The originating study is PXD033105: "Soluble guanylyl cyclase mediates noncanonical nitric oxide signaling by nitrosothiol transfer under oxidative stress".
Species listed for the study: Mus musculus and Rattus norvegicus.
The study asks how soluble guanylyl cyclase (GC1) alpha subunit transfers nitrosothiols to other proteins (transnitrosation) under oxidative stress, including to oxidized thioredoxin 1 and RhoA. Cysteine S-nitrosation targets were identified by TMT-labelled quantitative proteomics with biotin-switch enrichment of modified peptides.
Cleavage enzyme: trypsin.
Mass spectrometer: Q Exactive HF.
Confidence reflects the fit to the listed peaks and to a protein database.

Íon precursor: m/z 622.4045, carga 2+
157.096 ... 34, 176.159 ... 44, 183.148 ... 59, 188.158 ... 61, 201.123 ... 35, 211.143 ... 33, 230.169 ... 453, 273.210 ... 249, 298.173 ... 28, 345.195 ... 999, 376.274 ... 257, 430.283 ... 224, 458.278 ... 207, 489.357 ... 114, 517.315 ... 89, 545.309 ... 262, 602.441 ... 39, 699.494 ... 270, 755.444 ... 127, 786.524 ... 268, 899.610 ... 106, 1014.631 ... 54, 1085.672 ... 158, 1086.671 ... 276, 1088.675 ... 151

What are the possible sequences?
* [+229.1629]-DISPLLK[+229.1629] (0.95)

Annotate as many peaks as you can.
{"376.274": "y1", "489.357": "y2", "602.441": "y3", "699.494": "y4", "786.524": "y5", "899.610": "y6", "345.195": "b1", "458.278": "b2", "545.309": "b3", "755.444": "b5", "430.283": "a2", "517.315": "a3", "183.148": "internal-PL-CO", "201.123": "internal-IS", "211.143": "internal-PL", "298.173": "internal-ISP", "230.169": "whole tag"}